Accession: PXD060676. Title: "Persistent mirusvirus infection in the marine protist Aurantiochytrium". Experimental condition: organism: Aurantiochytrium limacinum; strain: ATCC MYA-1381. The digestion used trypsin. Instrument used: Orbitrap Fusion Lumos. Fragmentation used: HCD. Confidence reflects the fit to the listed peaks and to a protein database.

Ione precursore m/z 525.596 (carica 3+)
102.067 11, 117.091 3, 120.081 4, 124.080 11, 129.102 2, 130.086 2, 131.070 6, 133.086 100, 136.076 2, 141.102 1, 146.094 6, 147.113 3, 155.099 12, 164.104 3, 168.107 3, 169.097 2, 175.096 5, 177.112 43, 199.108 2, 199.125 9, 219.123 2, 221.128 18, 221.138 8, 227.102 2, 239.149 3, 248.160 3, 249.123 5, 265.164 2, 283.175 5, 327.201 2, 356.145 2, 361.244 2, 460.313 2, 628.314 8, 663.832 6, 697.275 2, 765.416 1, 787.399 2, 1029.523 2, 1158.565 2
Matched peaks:
147.113,y(1) +K
248.160,y(2) +T
361.244,y(3) +L
460.313,y(4) +V
765.416,y(7) +SSM
1029.523,y(9) +E[+21.9819]I
1158.565,y(10) +E
628.314,y(11)++ +P
663.832,y(12)++ +A
249.123,b(2) +TF
697.275,b(6)
129.102,y(1)-H2O
130.086,y(1)-NH3
221.128,a(2)
120.081,F immonium
Best hit: TFAPEEISSMVLTK and a sodium ion in place of a proton (+21.982 Da), position not fixed by the fragments [0.90]